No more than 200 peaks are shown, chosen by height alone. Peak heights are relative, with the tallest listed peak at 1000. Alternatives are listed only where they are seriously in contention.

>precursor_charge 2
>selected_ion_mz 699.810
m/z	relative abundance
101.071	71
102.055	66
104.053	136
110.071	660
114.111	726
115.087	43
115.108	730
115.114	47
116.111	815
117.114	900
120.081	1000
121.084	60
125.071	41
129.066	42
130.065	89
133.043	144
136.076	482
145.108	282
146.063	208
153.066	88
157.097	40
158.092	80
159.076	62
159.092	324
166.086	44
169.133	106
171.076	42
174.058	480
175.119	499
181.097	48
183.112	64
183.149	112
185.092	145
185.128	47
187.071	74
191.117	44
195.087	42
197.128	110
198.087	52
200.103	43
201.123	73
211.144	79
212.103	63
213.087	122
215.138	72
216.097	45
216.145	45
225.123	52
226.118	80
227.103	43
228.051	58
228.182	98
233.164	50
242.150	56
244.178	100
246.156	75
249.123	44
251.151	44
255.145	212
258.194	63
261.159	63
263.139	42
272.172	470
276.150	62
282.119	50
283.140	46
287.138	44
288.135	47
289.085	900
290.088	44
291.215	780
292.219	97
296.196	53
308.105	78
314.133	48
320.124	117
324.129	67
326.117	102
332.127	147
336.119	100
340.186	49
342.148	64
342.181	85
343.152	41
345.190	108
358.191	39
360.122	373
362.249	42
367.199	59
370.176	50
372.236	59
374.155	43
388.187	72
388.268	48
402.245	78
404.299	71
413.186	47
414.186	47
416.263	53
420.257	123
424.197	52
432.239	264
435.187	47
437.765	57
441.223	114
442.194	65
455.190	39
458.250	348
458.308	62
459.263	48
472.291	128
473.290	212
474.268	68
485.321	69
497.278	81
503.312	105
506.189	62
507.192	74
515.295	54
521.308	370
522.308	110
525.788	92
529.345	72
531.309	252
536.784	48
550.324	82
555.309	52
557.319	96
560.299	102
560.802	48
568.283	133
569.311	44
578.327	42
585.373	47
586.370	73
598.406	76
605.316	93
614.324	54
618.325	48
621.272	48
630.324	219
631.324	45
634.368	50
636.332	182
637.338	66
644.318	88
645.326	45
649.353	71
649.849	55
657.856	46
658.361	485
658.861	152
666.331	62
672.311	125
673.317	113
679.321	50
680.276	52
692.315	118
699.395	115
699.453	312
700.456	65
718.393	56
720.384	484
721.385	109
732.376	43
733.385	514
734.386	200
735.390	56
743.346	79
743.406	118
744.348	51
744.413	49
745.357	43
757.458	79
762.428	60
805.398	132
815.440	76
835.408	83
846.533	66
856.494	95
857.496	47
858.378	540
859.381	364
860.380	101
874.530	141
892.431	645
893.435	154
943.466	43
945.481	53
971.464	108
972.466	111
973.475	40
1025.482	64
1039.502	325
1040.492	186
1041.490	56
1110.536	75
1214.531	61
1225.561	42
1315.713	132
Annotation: y1 = 175.12, y2 = 272.17, y3 = 458.25, y4 = 557.32, y5 = 720.38, y6 = 835.41, y7 = 892.43, y8 = 1039.50, y9 = 1110.54, y10 = 1225.56, b1 = 174.06, b2 = 289.09, b3 = 360.12, b4 = 507.19, y1-NH3 = 158.09, y2-NH3 = 255.15, y3-NH3 = 441.22, a1 = 146.06, a3 = 332.13, internal DA-CO = 159.08, internal DA = 187.07, internal YV = 263.14, internal FGD = 320.12, internal GDY = 336.12, internal GDYV = 435.19, imm(M) = 104.05, imm(F) = 120.08, imm(Y) = 136.08, imm(W) = 159.09, tag reporter = 114.11, tag reporter = 115.11, tag reporter = 115.11, tag reporter = 116.11, tag reporter = 117.11, imm(F) M+1 = 121.08, b2 M+1 = 290.09, y5 M+1 = 721.39, y7 M+1 = 893.44
Proposed peptides:
1. (+42.01)-MDAFGDYVWPR: 99%
PTMs: acetylation on the N-terminus
Formula: C65H87N15O18S
Calculated monoisotopic mass: 1397.6074 Da
Intensity explained: 42%
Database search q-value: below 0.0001
Protein: tRNA (34-2'-O)-methyltransferase regulator WDR6 (Wdr6, Q99ME2)
Position in protein: 1-11
Taxon: Mus musculus

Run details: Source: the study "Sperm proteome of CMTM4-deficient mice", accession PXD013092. Sample: Mus musculus. Conditions of this sample: material: sperm; itraq mix: Cmtm4 knockout and wild type. Digestion: trypsin. What were the spectra measured on? Q Exactive.